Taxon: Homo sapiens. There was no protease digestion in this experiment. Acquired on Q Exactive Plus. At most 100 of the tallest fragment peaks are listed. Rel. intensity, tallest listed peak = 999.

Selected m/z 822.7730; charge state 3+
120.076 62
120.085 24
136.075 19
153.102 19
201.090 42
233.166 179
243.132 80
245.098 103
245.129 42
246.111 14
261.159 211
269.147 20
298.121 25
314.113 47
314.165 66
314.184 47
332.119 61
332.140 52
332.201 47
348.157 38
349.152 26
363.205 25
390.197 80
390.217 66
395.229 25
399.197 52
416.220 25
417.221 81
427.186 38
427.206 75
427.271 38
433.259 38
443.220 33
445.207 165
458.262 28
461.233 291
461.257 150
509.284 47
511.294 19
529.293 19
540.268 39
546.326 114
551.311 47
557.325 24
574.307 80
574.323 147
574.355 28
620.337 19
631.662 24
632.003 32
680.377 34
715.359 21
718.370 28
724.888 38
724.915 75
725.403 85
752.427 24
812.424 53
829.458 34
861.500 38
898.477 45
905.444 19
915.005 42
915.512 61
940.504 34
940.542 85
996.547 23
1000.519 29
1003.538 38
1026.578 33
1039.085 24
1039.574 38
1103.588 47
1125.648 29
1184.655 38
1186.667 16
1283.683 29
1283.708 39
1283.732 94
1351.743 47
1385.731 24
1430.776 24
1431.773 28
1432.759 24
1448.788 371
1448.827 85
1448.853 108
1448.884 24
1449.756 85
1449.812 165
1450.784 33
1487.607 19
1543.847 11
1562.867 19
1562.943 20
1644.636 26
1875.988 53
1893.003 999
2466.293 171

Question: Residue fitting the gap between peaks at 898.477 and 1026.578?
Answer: A gap of 128.101 fits lysine (K), residue mass 128.095.

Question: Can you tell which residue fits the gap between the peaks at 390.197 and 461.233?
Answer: Gap 71.036: alanine (A), residue mass 71.037.

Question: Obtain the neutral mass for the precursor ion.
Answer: Using (m/z − 1.00728) × 3, the mass is 2465.297 Da.

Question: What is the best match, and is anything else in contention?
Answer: FLEAIPM[Oxidation]SIPPEVKFNKPFVF (prob. 0.98)

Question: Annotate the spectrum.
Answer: 509.284 y(4)+, 898.477 y(7)+, 1026.578 y(8)+, 1125.648 y(9)+, 1351.743 y(11)+, 1448.788 y(12)+, 724.888 y(12)++, 1893.003 y(16)+, 1003.538 y(17)++, 1103.588 y(19)++, 261.159 b(2)+, 390.197 b(3)+, 461.233 b(4)+, 574.323 b(5)+, 905.444 b(8)+, 620.337 y(5)-NH3+, 1430.776 y(12)-H2O+, 1431.773 y(12)-NH3+, 1543.847 y(13)-H2O+, 1875.988 y(16)-NH3+, 1000.519 b(9)-H2O+, 233.166 a(2)+, 546.326 a(5)+, 243.132 internal-LE, 245.129 internal-PF, 348.157 internal-M[Oxidation]SI, 395.229 internal-SIPP

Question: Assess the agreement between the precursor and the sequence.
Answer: Theory gives m/z 822.7762; the error is then -3.9 ppm.

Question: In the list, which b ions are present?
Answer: b2, b3, b4, b5 and b8.

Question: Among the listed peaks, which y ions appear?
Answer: y4, y7, y8, y9, y11, y12, y16, y17 and y19.